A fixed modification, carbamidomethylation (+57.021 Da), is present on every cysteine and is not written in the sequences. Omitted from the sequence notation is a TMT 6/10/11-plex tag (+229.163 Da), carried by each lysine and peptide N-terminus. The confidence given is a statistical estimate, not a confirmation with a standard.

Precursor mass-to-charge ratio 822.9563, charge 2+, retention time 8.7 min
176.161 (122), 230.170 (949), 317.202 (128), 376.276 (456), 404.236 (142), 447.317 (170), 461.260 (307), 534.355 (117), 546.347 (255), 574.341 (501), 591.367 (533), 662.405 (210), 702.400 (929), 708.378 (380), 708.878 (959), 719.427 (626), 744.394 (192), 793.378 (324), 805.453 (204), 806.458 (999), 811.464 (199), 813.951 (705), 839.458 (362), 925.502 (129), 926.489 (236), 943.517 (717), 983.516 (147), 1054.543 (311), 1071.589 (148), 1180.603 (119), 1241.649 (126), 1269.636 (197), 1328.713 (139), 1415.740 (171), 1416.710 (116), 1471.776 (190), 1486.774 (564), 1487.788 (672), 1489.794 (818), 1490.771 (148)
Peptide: SSGLQHSGAGSAK [near certain]
Calculated monoisotopic mass: 1643.8997 Da; Mass error: -1.0 ppm; Intensity explained: 65%; Cleavages seen: 11 of 12; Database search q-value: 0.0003; Source protein: Lamin-A (LMNA, P13648); Species: Gallus gallus; Observed mass: 1643.898 Da; Residues whose order the peaks leave open: G10-S11
Explained peaks: 230.170 intact tag; 317.202 b1+; 376.276 y1+; 404.236 b2+; 447.317 y2+; 461.260 b3+; 546.347 a4+; 574.341 b4+; 591.367 y4+; 662.405 y5+; 702.400 b5+; 719.427 y6+; 806.458 y7+; 811.464 a6+; 813.951 prec-H2O++; 839.458 b6+; 925.502 y8-H2O+; 926.489 b7+; 943.517 y8+; 983.516 b8+; 1054.543 b9+; 1180.603 b11-H2O+; 1241.649 a12+; 1269.636 b12+; 1328.713 y12+

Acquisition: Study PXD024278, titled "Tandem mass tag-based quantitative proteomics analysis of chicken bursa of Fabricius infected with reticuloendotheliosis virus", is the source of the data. Material from Gallus gallus was analysed. Recorded for this sample: strain: specific-pathogen-free chicken; material: bursa of Fabricius; fraction: 5. Digestion: trypsin. Acquired on Q Exactive Plus with HCD.